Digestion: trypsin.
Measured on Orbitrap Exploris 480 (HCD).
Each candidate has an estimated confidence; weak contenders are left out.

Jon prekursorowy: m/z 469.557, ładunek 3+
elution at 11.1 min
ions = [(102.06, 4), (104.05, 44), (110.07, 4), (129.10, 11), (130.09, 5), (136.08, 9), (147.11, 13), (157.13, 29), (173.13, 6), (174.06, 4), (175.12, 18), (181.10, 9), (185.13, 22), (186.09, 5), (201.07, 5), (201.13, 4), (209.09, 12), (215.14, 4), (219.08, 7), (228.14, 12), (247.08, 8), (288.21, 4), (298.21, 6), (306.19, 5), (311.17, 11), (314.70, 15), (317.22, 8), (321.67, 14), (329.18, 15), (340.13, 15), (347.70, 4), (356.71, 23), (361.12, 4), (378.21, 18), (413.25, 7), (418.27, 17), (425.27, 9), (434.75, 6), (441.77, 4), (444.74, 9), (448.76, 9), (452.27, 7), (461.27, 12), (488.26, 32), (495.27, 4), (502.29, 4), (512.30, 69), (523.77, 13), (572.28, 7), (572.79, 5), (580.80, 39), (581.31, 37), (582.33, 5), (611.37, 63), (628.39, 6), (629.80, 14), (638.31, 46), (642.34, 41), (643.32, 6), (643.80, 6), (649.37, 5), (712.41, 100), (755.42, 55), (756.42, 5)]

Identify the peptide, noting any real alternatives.
MDNASMEPTVRR
Estimated confidence: 0.99
Could also be: none found

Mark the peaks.
102.06	immonium E
104.05	immonium M
175.12	y(1)
219.08	a(2)
247.08	b(2)
306.19	y(5)-NH3^2
314.70	y(5)^2
361.12	b(3)
444.74	y(7)^2
488.26	y(8)^2
523.77	y(9)^2
572.28	y(10)-NH3^2
580.80	y(10)^2
611.37	y(5)-NH3
628.39	y(5)
629.80	y(11)-NH3^2
638.31	y(11)^2

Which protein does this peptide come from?
XRE family transcriptional regulator (C3Y92_11355, A0A4P6HMD7, Solidesulfovibrio carbinolicus), residues 136 to 147.

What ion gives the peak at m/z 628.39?
The peak at m/z 628.39 is the ion y(5), which here means the last 5 residues (PTVRR), charge 1+.

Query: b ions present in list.
b2 and b3.